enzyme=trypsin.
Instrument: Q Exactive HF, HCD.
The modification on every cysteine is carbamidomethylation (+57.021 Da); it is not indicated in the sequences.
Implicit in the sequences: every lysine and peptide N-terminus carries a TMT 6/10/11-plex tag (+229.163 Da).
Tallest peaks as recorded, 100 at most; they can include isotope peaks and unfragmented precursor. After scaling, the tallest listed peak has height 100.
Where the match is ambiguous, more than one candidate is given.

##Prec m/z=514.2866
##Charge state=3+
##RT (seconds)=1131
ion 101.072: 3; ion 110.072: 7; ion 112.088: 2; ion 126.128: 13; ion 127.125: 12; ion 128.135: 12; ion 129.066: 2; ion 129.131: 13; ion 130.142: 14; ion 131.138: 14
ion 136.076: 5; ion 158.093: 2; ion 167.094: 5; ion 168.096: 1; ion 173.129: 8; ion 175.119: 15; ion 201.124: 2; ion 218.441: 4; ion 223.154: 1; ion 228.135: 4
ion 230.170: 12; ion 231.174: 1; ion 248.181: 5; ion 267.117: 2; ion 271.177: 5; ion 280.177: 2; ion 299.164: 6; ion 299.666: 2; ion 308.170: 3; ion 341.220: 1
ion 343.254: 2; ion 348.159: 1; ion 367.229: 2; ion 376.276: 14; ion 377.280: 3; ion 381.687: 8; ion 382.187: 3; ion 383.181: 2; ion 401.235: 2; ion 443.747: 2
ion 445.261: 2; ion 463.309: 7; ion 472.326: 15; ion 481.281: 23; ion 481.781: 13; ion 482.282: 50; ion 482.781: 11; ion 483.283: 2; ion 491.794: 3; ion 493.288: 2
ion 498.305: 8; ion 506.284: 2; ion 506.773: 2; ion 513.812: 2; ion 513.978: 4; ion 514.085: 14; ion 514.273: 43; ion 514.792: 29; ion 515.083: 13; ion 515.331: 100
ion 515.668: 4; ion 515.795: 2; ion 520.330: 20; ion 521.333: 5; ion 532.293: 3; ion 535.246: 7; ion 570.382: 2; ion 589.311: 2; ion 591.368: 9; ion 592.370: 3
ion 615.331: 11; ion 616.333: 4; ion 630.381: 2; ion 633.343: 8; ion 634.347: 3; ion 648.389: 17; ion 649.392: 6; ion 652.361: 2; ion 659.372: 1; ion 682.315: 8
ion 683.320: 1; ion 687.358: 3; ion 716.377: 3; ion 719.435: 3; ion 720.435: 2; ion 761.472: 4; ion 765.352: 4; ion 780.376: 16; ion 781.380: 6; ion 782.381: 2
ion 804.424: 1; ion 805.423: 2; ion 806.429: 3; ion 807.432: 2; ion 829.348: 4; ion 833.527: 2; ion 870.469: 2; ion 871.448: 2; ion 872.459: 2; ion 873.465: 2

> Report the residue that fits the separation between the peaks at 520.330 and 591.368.
The spacing comes out at 71.038. That corresponds to alanine (A), residue mass 71.037.

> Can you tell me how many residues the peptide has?
Number of residues: 11.

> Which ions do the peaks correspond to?
mz,ion
126.13,tag reporter
127.13,tag reporter
128.14,tag reporter
129.13,tag reporter
130.14,tag reporter
131.14,tag reporter
223.15,y2-H2O++
230.17,tag ion
231.17,tag ion iso1
376.28,y1
377.28,y1 iso1
445.26,b2
463.31,y2
520.33,y3
521.33,y3 iso1
532.29,b3
591.37,y4
592.37,y4 iso1
615.33,b4-H2O
616.33,b4-H2O iso1
630.38,y5-H2O
633.34,b4
634.35,b4 iso1
648.39,y5
649.39,y5 iso1
716.38,b5-CH4SO
761.47,y6
780.38,b5
781.38,b5 iso1
782.38,b5 iso2

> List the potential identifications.
NTSTM[Oxidation]IGAGSK
Chance of being right: 0.99